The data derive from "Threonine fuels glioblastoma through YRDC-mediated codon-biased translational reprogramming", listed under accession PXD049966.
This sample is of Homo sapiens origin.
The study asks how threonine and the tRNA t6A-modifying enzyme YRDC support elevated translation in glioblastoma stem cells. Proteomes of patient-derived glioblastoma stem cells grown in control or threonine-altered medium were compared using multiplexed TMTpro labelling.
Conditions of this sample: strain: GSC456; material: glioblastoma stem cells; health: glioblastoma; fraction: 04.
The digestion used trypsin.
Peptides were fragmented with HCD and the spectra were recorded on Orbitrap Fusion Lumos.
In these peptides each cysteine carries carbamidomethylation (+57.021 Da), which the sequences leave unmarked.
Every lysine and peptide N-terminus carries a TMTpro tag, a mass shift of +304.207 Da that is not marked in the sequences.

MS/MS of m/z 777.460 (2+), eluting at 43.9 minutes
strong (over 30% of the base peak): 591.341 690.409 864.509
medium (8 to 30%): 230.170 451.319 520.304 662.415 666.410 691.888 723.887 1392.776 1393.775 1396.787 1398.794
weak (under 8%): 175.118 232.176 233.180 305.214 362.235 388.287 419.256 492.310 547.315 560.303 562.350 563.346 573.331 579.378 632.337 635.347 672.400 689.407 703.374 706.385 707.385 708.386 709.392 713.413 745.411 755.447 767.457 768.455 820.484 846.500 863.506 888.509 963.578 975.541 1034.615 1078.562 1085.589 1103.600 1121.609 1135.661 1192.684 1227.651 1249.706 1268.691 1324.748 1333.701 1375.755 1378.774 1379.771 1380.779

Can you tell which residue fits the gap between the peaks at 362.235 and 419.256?
The distance between the peaks is 57.021, which fits the residue mass of glycine (G), 57.021.

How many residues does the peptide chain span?
The peptide has 10 residues.

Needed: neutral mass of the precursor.
1552.905 Da, the result of (m/z minus 1.00728) times 2.

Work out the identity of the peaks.
| m/z | ion |
|---|---|
| 451.32 | y1 |
| 579.38 | y2 |
| 666.41 | y3 |
| 767.46 | y4 |
| 864.51 | y5 |
| 963.58 | y6 |
| 1034.62 | y7 |
| 1135.66 | y8 |
| 1192.68 | y9 |
| 362.24 | b1 |
| 419.26 | b2 |
| 520.30 | b3 |
| 591.34 | b4 |
| 690.41 | b5 |
| 888.51 | b7 |
| 975.54 | b8 |
| 1103.60 | b9 |
| 562.35 | y2-17 |
| 846.50 | y5-18 |
| 573.33 | b4-18 |
| 672.40 | b5-18 |
| 1085.59 | b9-18 |
| 492.31 | a3 |
| 563.35 | a4 |
| 662.42 | a5 |
| 768.46 | precursor-18^2 |
| 305.21 | intact tag |

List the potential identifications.
1. GGTAVPTSQK (high, 99%)

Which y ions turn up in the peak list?
y1, y2, y3, y4, y5, y6, y7, y8 and y9.